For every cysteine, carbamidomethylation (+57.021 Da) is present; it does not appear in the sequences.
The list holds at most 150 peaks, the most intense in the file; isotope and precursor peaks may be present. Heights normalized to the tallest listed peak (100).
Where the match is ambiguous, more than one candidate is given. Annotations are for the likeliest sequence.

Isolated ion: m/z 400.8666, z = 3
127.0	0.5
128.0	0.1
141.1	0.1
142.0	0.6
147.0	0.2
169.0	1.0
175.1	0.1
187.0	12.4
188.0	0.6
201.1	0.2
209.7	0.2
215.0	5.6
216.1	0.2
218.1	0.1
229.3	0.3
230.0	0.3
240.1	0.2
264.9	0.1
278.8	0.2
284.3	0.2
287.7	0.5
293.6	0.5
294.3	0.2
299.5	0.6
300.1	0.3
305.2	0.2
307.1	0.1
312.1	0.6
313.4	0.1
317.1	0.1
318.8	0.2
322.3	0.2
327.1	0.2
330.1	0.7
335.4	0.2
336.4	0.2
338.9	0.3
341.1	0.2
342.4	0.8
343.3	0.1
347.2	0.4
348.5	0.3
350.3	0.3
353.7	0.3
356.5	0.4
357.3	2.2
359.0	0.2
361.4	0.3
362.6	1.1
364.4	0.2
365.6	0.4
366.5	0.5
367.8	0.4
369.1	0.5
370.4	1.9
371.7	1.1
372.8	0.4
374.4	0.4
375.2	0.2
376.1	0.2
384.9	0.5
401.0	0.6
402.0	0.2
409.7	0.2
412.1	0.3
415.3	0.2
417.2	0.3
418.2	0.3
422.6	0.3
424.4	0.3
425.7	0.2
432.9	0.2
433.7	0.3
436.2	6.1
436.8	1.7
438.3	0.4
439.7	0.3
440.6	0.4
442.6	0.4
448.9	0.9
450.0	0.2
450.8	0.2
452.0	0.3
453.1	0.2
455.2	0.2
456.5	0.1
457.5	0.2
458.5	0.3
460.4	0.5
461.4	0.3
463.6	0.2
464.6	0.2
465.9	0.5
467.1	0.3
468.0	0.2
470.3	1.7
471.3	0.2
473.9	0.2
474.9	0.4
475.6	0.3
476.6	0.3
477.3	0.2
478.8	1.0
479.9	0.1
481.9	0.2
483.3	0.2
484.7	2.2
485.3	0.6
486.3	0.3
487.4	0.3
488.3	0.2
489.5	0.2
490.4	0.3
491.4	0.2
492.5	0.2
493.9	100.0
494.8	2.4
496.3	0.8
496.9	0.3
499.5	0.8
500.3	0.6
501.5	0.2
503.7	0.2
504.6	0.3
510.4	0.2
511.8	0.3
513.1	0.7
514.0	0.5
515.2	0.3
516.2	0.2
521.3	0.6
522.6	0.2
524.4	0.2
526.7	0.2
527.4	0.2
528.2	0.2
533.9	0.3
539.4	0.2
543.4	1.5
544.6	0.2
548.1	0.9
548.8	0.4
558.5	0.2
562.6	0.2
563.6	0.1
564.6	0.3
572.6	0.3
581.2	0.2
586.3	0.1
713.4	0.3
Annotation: y6++ at 357.3, y8++ +SA at 436.2, y9++ +D at 493.9, b2 +DV at 215.0, y9-H2O++ at 484.7, a2 at 187.0
Plausible peptides:
1) DVDSAPRPSEK: 90%
Modifications: none; Elemental formula: C49H81N15O20; Monoisotopic mass: 1199.5782 Da; Matched intensity: 70%; Backbone bonds with an ion: 3 of 10; From protein: Trafficking protein particle complex III-specific subunit 85 (TRS85, P46944); Location: 677-687; Observed mass: 1199.578 Da; Stretches of unproven order: D1-V2, S4-A5, P6-K11

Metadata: Sampled organism(s): Saccharomyces cerevisiae. Proteolysis: trypsin. Fragmentation was carried out by CID, with LTQ Orbitrap Velos as the instrument. Fragment m/z values are accurate only to about 0.5.